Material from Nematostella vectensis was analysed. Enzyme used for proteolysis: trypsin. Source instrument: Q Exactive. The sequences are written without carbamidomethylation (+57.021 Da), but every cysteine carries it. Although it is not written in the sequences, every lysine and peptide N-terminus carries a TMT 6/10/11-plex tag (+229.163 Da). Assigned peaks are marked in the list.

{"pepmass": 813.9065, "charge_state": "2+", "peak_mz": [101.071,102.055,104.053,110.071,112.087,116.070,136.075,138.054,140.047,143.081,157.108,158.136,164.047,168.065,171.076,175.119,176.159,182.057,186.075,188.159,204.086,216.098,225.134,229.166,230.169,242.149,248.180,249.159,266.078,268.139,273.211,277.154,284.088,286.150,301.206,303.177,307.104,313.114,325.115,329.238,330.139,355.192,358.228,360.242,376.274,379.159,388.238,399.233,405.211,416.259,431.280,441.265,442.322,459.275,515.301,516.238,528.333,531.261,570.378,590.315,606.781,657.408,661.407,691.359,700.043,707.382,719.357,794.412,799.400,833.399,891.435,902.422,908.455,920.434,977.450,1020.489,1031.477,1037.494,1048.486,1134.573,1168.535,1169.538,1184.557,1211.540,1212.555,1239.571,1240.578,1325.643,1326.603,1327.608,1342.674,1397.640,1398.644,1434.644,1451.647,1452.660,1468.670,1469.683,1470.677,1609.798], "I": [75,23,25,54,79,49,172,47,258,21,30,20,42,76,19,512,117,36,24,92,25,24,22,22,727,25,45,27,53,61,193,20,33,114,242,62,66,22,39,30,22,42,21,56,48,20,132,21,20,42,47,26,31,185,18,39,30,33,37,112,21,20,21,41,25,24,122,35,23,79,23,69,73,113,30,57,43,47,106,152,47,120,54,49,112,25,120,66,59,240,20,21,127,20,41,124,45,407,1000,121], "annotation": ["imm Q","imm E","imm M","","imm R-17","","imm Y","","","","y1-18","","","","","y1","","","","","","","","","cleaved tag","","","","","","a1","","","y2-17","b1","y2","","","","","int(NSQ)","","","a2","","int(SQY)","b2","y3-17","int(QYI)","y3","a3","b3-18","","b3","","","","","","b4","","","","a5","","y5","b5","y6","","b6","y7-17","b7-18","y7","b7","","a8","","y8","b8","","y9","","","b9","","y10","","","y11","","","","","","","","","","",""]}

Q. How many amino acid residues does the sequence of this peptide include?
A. Number of residues: 12.

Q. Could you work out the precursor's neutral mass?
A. Neutral mass: 1625.798 Da; formula: (m/z − 1.00728) × 2.

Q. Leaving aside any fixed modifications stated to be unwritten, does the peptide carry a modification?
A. No, there is none to report.

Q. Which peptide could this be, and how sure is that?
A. ASAMENSQYIQR (prob. 99%)

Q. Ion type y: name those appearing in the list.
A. y1, y2, y3, y5, y6, y7, y8, y9, y10 and y11.

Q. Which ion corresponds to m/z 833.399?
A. Peak m/z 833.399 -> b6: the first 6 residues (ASAMEN), charge 1+.

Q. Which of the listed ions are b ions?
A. b1, b2, b3, b4, b5, b6, b7, b8 and b9.

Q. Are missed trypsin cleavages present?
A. None were missed.